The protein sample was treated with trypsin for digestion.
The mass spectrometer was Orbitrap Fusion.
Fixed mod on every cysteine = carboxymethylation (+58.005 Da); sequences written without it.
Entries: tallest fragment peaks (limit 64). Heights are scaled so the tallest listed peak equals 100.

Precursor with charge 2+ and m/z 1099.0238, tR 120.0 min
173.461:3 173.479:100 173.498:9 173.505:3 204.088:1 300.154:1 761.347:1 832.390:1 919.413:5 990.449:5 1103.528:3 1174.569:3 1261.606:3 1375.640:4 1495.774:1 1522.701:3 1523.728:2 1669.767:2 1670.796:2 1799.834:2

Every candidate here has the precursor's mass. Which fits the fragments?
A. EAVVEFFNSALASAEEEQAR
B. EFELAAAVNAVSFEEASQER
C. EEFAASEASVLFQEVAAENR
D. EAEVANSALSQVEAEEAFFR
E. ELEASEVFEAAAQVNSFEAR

Answer: A
A count of matched b and y ions gives 11 for A, 0 for B, 0 for C, 0 for D and 1 for E.

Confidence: 99%
Annotated peaks:
mz,ion
300.15,b3
761.35,y6
832.39,y7
919.41,y8
990.45,y9
1103.53,y10
1174.57,y11
1261.61,y12
1375.64,y13
1522.70,y14
1669.77,y15